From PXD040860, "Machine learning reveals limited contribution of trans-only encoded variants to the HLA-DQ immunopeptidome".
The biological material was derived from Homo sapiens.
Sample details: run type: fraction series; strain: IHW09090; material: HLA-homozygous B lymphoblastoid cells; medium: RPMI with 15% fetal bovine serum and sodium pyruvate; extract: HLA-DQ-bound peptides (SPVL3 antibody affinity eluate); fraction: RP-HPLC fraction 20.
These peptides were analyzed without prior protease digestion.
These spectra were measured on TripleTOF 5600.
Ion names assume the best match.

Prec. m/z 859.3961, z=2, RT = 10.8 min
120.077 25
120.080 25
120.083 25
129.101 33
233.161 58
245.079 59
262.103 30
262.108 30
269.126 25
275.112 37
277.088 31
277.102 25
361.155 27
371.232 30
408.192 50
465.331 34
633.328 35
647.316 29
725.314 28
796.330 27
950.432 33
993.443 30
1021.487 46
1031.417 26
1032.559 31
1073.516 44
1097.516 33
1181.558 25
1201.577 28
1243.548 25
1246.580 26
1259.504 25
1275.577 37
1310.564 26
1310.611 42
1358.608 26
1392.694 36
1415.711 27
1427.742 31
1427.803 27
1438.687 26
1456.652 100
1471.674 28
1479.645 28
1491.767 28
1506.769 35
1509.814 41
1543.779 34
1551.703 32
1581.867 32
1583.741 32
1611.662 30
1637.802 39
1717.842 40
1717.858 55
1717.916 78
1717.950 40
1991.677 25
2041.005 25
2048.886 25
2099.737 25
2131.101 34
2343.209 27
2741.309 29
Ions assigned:
m/z 120.08: imm F
m/z 233.16: a2+
m/z 245.08: y2-NH3+
m/z 262.10: y2+
m/z 408.19: b3+
m/z 725.31: b6+
m/z 1181.56: y11+
m/z 1243.55: b11+
m/z 1310.61: y12+
m/z 1438.69: b13-H2O+
m/z 1456.65: b13+
Possible identities:
1. LFM[Oxidation]ETSAKTSMNVNE, 90%
Modifications: oxidation on M3
Chemical formula: C71H116N18O27S2
Mass error: +4.5 ppm
Intensity explained: 22%
From protein: Ras-related protein Rab-5A (RAB5A, P20339)
Species: Homo sapiens
Neutral mass: 1716.778 Da